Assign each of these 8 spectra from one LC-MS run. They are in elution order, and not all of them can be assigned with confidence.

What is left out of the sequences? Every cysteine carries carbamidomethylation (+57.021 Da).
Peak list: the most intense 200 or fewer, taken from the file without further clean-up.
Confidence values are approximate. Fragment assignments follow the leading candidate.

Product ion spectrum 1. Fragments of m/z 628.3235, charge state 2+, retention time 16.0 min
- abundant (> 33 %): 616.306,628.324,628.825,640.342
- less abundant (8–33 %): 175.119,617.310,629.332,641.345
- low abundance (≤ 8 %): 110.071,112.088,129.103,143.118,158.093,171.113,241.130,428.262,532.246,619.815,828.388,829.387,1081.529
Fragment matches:
175.119 → y1
616.306 → y6
828.388 → y8
171.113 → b2
428.262 → b4
640.342 → b6
1081.529 → b11
158.093 → y1-NH3
143.118 → a2
619.815 → prec-NH3^2
628.324 → prec^2
112.088 → imm R-NH3
617.310 → y6 M+1
628.825 → prec^2 M+1
629.332 → prec^2 M+2
641.345 → b6 M+1
829.387 → y8 M+1
Top hit: GLTRPDPAGTDR (confidence 90%)
Modifications: none
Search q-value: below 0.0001
Protein match: Cell division protein FtsX (Pden_2016, A1B3L4)
Residues: 17-28
Neutral mass: 1254.632 Da

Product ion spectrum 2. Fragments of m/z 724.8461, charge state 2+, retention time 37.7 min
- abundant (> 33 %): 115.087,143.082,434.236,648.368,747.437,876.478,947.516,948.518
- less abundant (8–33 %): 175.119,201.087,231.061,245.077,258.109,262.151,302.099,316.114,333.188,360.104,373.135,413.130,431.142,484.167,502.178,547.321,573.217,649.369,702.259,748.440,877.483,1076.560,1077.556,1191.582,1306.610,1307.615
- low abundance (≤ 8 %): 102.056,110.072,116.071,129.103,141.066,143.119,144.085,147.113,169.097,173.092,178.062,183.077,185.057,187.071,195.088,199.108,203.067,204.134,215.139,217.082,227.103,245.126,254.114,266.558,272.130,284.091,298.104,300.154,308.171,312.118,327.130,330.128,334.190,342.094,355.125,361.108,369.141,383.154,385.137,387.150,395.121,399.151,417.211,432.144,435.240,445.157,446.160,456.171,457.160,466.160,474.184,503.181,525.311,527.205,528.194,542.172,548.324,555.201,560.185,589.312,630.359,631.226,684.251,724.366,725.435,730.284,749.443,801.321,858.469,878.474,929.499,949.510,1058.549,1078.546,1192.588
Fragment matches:
175.119 → y1
262.151 → y2
333.188 → y3
434.236 → y4
547.321 → y5
648.368 → y6
747.437 → y7
876.478 → y8
947.516 → y9
1076.560 → y10
1191.582 → y11
1306.610 → y12
143.082 → b2
258.109 → b3
373.135 → b4
502.178 → b5
573.217 → b6
702.259 → b7
801.321 → b8
245.126 → y2-NH3
417.211 → y4-NH3
630.359 → y6-H2O
858.469 → y8-H2O
929.499 → y9-H2O
1058.549 → y10-H2O
355.125 → b4-H2O
484.167 → b5-H2O
555.201 → b6-H2O
684.251 → b7-H2O
115.087 → a2
474.184 → a5
173.092 → internal TA
183.077 → internal EA-H2O
187.071 → internal AD
201.087 → internal EA
203.067 → internal DD-CO
215.139 → internal TL
217.082 → internal DE-CO
231.061 → internal DD
245.077 → internal DE
298.104 → internal DEA-H2O
300.154 → internal AEV
302.099 → internal ADD
312.118 → internal EAE-H2O
316.114 → internal DEA
330.128 → internal EAE
342.094 → internal DDE-H2O
360.104 → internal DDE
431.142 → internal ADDE
445.157 → internal DEAE
102.056 → imm E
144.085 → b2 M+1
334.190 → y3 M+1
361.108 → internal DDE M+1
432.144 → internal ADDE M+1
435.240 → y4 M+1
446.160 → internal DEAE M+1
503.181 → b5 M+1
548.324 → y5 M+1
649.369 → y6 M+1
748.440 → y7 M+1
749.443 → y7 M+2
877.483 → y8 M+1
948.518 → y9 M+1
1077.556 → y10 M+1
1192.588 → y11 M+1
1307.615 → y12 M+1
Top hit: AADDEAEVTLTASR (confidence 99%)
Modifications: none
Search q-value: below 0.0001
Protein match: Sterol-binding domain protein (Pden_1830, A1B333)
Residues: 42-55
Neutral mass: 1447.678 Da

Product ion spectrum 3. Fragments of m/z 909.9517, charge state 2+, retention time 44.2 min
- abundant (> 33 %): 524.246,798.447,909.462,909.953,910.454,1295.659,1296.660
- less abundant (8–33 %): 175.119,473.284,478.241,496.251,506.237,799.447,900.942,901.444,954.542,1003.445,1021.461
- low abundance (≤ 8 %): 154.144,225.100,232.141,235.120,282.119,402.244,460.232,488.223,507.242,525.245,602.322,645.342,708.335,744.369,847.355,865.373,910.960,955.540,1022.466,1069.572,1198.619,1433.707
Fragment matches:
175.119 → y1
232.141 → y2
402.244 → y4
473.284 → y5
602.322 → y6
798.447 → y8
954.542 → y10
1069.572 → y11
1198.619 → y12
1295.659 → y13
524.246 → b5
865.373 → b8
1021.461 → b10
506.237 → b5-H2O
847.355 → b8-H2O
1003.445 → b10-H2O
496.251 → a5
900.942 → prec-H2O^2
909.953 → prec^2
225.100 → internal SH
235.120 → internal HP
282.119 → internal GSH
507.242 → b5-H2O M+1
525.245 → b5 M+1
799.447 → y8 M+1
901.444 → prec-H2O^2 M+1
910.454 → prec^2 M+1
910.960 → prec^2 M+2
955.540 → y10 M+1
1022.466 → b10 M+1
1296.660 → y13 M+1
Top hit: EIGSHPEDGVPVEAGIGR (confidence 99%)
Modifications: none
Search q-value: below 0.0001
Protein match: DNA topoisomerase 1 (topA, A1AZS7)
Residues: 698-715
Neutral mass: 1817.889 Da

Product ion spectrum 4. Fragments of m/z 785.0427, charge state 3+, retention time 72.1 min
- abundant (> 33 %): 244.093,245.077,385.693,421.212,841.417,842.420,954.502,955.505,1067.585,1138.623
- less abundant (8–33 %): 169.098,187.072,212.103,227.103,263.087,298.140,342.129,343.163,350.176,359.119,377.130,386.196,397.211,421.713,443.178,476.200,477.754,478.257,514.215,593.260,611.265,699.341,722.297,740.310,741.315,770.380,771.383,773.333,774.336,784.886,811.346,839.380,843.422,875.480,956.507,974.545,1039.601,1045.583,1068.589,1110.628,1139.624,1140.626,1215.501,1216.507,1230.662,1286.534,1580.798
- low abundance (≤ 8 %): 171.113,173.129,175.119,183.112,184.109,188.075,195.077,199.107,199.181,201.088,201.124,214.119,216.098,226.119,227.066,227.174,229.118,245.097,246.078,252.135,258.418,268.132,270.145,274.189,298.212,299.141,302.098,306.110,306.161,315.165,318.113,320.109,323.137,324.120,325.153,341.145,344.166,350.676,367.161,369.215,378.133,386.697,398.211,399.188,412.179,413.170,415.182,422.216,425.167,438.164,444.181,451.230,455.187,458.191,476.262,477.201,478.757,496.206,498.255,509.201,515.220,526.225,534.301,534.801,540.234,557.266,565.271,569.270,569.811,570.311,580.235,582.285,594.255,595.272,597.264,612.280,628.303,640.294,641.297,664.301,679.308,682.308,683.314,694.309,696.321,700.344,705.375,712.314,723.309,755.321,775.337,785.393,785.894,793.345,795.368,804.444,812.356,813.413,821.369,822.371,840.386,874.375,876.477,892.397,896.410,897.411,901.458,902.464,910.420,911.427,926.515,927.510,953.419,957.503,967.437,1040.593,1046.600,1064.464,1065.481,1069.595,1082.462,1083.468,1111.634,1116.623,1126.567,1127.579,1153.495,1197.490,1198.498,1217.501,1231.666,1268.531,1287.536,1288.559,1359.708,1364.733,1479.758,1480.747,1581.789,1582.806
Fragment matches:
263.087 → y2
320.109 → y3
377.130 → y4
476.200 → y5
773.333 → y8
874.375 → y9
1215.501 → y12
1286.534 → y13
557.266 → b5
628.303 → b6
699.341 → b7
350.176 → b7^2
770.380 → b8
385.693 → b8^2
841.417 → b9
421.212 → b9^2
954.502 → b10
477.754 → b10^2
1067.585 → b11
534.301 → b11^2
1138.623 → b12
569.811 → b12^2
1479.758 → b15
1580.798 → b16
245.077 → y2-H2O
302.098 → y3-H2O
359.119 → y4-H2O
458.191 → y5-H2O
755.321 → y8-H2O
1197.490 → y12-H2O
1268.531 → y13-H2O
1110.628 → a12
169.098 → internal AP
171.113 → internal TP-CO
187.072 → internal GE
199.107 → internal TP
199.181 → internal LI-CO
201.088 → internal AE
201.124 → internal EV-CO
214.119 → internal AAA
227.103 → internal PE
227.174 → internal LI
229.118 → internal EV
244.093 → internal GGE
252.135 → internal TPA-H2O
270.145 → internal TPA
298.140 → internal APE
298.212 → internal ALI
324.120 → internal PED-H2O
342.129 → internal PED
343.163 → internal AEAA
397.211 → internal PAEV
399.188 → internal TPAE
413.170 → internal APED
443.178 → internal PEDT
540.234 → internal PEDTP
611.265 → internal PEDTPA
188.075 → internal GE M+1
245.097 → internal GGE M+1
246.078 → y2-H2O M+1
299.141 → internal APE M+1
344.166 → internal AEAA M+1
350.676 → b7^2 M+1
378.133 → y4 M+1
386.196 → b8^2 M+1
386.697 → b8^2 M+2
398.211 → internal PAEV M+1
421.713 → b9^2 M+1
422.216 → b9^2 M+2
444.181 → internal PEDT M+1
477.201 → y5 M+1
478.257 → b10^2 M+1
478.757 → b10^2 M+2
534.801 → b11^2 M+1
570.311 → b12^2 M+1
700.344 → b7 M+1
771.383 → b8 M+1
774.336 → y8 M+1
775.337 → y8 M+2
842.420 → b9 M+1
843.422 → b9 M+2
955.505 → b10 M+1
956.507 → b10 M+2
957.503 → b10 M+3
1068.589 → b11 M+1
1069.595 → b11 M+2
1111.634 → a12 M+1
1139.624 → b12 M+1
1140.626 → b12 M+2
1198.498 → y12-H2O M+1
1216.507 → y12 M+1
1217.501 → y12 M+2
1287.536 → y13 M+1
1581.789 → b16 M+1
1582.806 → b16 M+2
Top hit: RAEAEAAAALIAPEDTPAEVGGED (confidence 99%)
Modifications: none
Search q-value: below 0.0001
Protein match: DNA-directed RNA polymerase subunit beta' (rpoC, A1B017)
Residues: 1379-1402
Neutral mass: 2352.106 Da

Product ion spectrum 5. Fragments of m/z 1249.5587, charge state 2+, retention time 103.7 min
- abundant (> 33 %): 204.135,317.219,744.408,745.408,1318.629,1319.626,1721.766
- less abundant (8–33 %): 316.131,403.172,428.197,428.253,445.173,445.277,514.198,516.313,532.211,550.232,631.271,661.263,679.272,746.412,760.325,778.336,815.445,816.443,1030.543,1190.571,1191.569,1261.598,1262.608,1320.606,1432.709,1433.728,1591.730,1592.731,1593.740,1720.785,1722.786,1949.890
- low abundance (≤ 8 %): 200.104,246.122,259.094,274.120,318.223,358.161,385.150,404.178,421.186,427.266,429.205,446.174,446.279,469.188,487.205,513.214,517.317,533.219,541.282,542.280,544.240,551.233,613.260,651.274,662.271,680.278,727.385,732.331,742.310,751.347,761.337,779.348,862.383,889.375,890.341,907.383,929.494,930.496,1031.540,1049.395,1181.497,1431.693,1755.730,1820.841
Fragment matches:
204.135 → y2
317.219 → y3
445.277 → y4
516.313 → y5
744.408 → y7
815.445 → y8
929.494 → y9
1030.543 → y10
1190.571 → y11
1261.598 → y12
1318.629 → y13
1431.693 → y14
1591.730 → y15
1720.785 → y16
421.186 → b3
550.232 → b4
679.272 → b5
778.336 → b6
907.383 → b7
427.266 → y4-H2O
428.253 → y4-NH3
727.385 → y7-NH3
403.172 → b3-H2O
532.211 → b4-H2O
661.263 → b5-H2O
760.325 → b6-H2O
889.375 → b7-H2O
1049.395 → b8-H2O
651.274 → a5
200.104 → internal AQ
246.122 → internal SW-CO
259.094 → internal EE
274.120 → internal SW
316.131 → internal WE
358.161 → internal EEV
428.197 → internal PMAQ
445.173 → internal WEE
487.205 → internal EEVE
541.282 → internal PMAQI
544.240 → internal WEEV
318.223 → y3 M+1
404.178 → b3-H2O M+1
446.174 → internal WEE M+1
446.279 → y4 M+1
517.317 → y5 M+1
533.219 → b4-H2O M+1
542.280 → internal PMAQI M+1
551.233 → b4 M+1
662.271 → b5-H2O M+1
680.278 → b5 M+1
745.408 → y7 M+1
746.412 → y7 M+2
816.443 → y8 M+1
930.496 → y9 M+1
1031.540 → y10 M+1
1191.569 → y11 M+1
1262.608 → y12 M+1
1319.626 → y13 M+1
1592.731 → y15 M+1
1593.740 → y15 M+2
Top hit: FSWEEVECLGACTNAPMAQIGK (confidence 99%)
Modifications: only the fixed ones
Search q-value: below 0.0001
Protein match: NADH-quinone oxidoreductase chain 2 (nqo2, P29914)
Residues: 130-151
Neutral mass: 2497.103 Da

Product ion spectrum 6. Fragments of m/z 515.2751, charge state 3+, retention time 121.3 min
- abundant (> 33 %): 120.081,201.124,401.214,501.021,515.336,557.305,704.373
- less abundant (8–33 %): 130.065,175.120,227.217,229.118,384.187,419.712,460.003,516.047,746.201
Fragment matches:
175.120 → y1
401.214 → y3
557.305 → y5
704.373 → y6
229.118 → b2
384.187 → y3-NH3
201.124 → a2
120.081 → imm F
Top hit: DLENLAAIFGVPER (confidence 90%)
Modifications: none
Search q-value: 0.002
Protein match: Periplasmic binding protein (Pden_4829, A1BBJ6)
Residues: 159-172
Neutral mass: 1542.803 Da

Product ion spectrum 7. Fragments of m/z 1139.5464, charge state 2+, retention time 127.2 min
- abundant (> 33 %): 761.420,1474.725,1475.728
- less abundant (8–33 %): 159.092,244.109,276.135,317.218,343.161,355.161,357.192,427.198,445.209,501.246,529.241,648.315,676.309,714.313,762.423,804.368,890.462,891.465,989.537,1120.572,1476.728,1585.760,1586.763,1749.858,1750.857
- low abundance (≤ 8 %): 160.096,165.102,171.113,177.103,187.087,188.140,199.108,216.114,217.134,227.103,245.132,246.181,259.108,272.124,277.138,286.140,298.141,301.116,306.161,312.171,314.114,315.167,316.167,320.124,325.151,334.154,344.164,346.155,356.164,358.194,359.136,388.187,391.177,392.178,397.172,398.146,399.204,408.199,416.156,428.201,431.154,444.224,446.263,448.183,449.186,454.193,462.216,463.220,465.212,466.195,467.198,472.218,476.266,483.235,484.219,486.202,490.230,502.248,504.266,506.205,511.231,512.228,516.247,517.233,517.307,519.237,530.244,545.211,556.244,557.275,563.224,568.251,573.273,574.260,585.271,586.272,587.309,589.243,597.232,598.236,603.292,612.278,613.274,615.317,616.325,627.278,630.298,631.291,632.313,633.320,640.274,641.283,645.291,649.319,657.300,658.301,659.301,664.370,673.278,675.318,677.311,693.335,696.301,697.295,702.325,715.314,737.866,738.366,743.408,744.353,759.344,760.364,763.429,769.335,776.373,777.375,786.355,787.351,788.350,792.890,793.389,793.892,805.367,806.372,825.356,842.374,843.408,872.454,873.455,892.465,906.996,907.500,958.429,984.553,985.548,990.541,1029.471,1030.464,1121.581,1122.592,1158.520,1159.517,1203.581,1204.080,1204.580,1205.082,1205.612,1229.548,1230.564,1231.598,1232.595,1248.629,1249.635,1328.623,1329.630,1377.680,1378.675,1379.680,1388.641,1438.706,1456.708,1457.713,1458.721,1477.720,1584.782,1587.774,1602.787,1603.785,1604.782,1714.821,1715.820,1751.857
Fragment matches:
246.181 → y2
317.218 → y3
446.263 → y4
664.370 → y6
761.420 → y7
890.462 → y8
989.537 → y9
1120.572 → y10
1248.629 → y11
1377.680 → y12
1474.725 → y13
737.866 → y13^2
1602.787 → y14
1749.858 → y15
286.140 → b3
343.161 → b4
529.241 → b5
676.309 → b6
804.368 → b7
1158.520 → b10
1388.641 → b12
743.408 → y7-H2O
872.454 → y8-H2O
1231.598 → y11-NH3
1456.708 → y13-H2O
1584.782 → y14-H2O
1585.760 → y14-NH3
792.890 → y14-H2O^2
325.151 → b4-H2O
511.231 → b5-H2O
658.301 → b6-H2O
786.355 → b7-H2O
315.167 → a4
501.246 → a5
648.315 → a6
776.373 → a7
171.113 → internal LG
199.108 → internal PE-CO
216.114 → internal GW-CO
227.103 → internal PE
244.109 → internal GW
272.124 → internal AEA
276.135 → internal FQ
306.161 → internal WF-CO
316.167 → internal PFA
334.154 → internal WF
355.161 → internal QPE
357.192 → internal LGW
391.177 → internal GWF
445.209 → internal EPFA
462.216 → internal WFQ
472.218 → internal DLGW
486.202 → internal PEQM
516.247 → internal PFAEA
519.237 → internal GWFQ
585.271 → internal PEQMV
615.317 → internal PFAEAV
714.313 → internal PEQMVE
159.092 → imm W
160.096 → imm W M+1
277.138 → internal FQ M+1
344.164 → b4 M+1
356.164 → internal QPE M+1
358.194 → internal LGW M+1
392.178 → internal GWF M+1
463.220 → internal WFQ M+1
502.248 → a5 M+1
530.244 → b5 M+1
586.272 → internal PEQMV M+1
616.325 → internal PFAEAV M+1
649.319 → a6 M+1
659.301 → b6-H2O M+1
677.311 → b6 M+1
715.314 → internal PEQMVE M+1
738.366 → y13^2 M+1
762.423 → y7 M+1
763.429 → y7 M+2
777.375 → a7 M+1
793.389 → y14-H2O^2 M+1
793.892 → y14-H2O^2 M+2
805.367 → b7 M+1
806.372 → b7 M+2
873.455 → y8-H2O M+1
891.465 → y8 M+1
892.465 → y8 M+2
990.541 → y9 M+1
1121.581 → y10 M+1
1122.592 → y10 M+2
1159.517 → b10 M+1
1232.595 → y11-NH3 M+1
1249.635 → y11 M+1
1378.675 → y12 M+1
1379.680 → y12 M+2
1457.713 → y13-H2O M+1
1458.721 → y13-H2O M+2
1475.728 → y13 M+1
1476.728 → y13 M+2
1477.720 → y13 M+3
1586.763 → y14-NH3 M+1
1587.774 → y14-NH3 M+2
1603.785 → y14 M+1
1604.782 → y14 M+2
1750.857 → y15 M+1
1751.857 → y15 M+2
Top hit: GDLGWFQPEQMVEPFAEAVK (confidence 99%)
Modifications: none
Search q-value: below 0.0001
Protein match: Parvulin-like PPIase (Pden_2598, A1B591)
Residues: 179-198
Neutral mass: 2277.078 Da

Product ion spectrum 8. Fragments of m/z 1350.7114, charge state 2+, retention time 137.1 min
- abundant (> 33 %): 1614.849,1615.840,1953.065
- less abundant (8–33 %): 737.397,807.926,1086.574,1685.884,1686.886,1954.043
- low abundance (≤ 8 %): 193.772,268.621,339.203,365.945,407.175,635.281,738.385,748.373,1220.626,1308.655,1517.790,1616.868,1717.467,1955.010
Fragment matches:
737.397 → y7
1220.626 → y12
1517.790 → y15
1614.849 → y16
807.926 → y16^2
1685.884 → y17
1953.065 → y20
748.373 → b7
1086.574 → b11
339.203 → internal PGLA
407.175 → internal AMGF
1615.840 → y16 M+1
1686.886 → y17 M+1
Top hit: IAMGFVEPGLAPPISPASLDAALSGYR (confidence 60%)
Neutral mass: 2699.408 Da

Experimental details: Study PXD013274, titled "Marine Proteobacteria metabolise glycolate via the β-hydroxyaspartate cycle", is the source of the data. Taxon: Paracoccus denitrificans PD1222. Sample details: strain: PD1222; material: cells; time: mid-exponential phase; extract: SDS lysate, tryptic peptides (SP3). Digestion was done with trypsin. Spectra were acquired on Q Exactive.